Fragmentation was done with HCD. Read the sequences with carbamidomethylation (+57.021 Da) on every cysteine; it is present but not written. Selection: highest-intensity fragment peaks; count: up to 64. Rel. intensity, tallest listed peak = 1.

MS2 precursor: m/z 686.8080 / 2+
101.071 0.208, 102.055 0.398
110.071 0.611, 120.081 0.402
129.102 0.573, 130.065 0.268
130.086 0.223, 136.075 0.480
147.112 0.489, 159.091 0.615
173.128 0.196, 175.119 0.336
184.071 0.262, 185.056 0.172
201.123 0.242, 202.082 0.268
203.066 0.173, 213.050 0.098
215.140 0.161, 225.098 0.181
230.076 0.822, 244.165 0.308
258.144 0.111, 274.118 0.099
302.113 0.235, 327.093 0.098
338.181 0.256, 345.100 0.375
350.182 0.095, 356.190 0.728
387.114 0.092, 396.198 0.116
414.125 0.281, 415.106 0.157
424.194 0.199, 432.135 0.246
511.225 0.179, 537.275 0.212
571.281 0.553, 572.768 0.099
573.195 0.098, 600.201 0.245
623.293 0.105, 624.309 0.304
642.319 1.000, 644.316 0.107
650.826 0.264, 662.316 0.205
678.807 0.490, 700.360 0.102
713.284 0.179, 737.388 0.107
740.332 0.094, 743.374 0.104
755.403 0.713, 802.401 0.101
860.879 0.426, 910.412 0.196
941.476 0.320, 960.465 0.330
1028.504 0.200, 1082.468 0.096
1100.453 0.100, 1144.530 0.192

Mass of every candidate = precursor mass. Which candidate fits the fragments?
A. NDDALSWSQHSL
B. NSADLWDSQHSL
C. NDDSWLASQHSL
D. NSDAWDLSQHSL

C
Per candidate, the matched b and y ions number 5 for A, 3 for B, 9 for C and 3 for D.

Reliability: 0.99
Assigned peaks:
101.071 → immonium Q
110.071 → immonium H
159.091 → immonium W
185.056 → internal DS-H2O
201.123 → y2-H2O
202.082 → a2
203.066 → internal DS
213.050 → b2-NH3
225.098 → internal HS
230.076 → b2
274.118 → internal SW
327.093 → b3-H2O
338.181 → y3-H2O
345.100 → b3
356.190 → y3
414.125 → b4-H2O
415.106 → b4-NH3
424.194 → internal ASQH
432.135 → b4
571.281 → y5
600.201 → b5-H2O
624.309 → y6-H2O
642.319 → y6
713.284 → b6-H2O
737.388 → y7-H2O
755.403 → y7
941.476 → y8
1028.504 → y9